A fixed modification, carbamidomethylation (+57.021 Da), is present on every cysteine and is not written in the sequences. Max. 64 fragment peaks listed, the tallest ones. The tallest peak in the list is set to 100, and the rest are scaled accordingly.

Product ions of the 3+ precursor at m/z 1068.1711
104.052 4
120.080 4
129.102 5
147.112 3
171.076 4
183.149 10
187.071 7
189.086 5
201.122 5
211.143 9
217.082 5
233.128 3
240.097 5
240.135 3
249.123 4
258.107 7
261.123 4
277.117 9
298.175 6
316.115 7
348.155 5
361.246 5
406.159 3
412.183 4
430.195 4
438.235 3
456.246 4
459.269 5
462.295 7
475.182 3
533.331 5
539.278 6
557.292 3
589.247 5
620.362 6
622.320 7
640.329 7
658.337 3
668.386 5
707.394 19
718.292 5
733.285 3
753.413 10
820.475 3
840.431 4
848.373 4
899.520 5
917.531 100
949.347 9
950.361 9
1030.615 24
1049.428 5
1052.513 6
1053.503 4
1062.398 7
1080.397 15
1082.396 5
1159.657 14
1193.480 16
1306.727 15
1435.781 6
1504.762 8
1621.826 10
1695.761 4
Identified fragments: 147.112: y1 +K, 361.246: y3 +TI, 462.295: y4 +T, 533.331: y5 +A, 620.362: y6 +S, 707.394: y7 +S, 820.475: y8 +I, 917.531: y9 +P, 459.269: y9²⁺, 1030.615: y10 +L, 1159.657: y11 +E, 1306.727: y12 +F, 1435.781: y13 +E, 1621.826: y15 +GE, 217.082: b2 +SE, 589.247: b5 +EKD, 718.292: b6 +E, 949.347: b8 +CA, 475.182: b8²⁺, 1080.397: b9 +M, 1193.480: b10 +I, 129.102: y1-H2O, 899.520: y9-H2O, 1062.398: b9-H2O, 189.086: a2, 183.149: int(LP-CO), 187.071: int(GE), 201.122: int(IS), 211.143: int(LP), 249.123: int(EF-CO), 277.117: int(EF), 298.175: int(PIS), 316.115: int(GEE), 406.159: int(EEF), 456.246: int(PISSA), 557.292: int(PISSAT), 104.052: Imm-M, 120.080: Imm-F
Candidate: SEEKDECAMISTSIGEEFELPISSATTIK
Confidence: 99%
Next best: none found
Mods: only the fixed ones | Theoretical neutral mass: 3201.4945 Da | Measured neutral mass: 3201.491 Da

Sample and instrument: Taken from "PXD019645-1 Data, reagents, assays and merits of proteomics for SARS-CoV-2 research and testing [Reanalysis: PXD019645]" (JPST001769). Proteins were proteolysed with trypsin. Instrument | Orbitrap Fusion Lumos.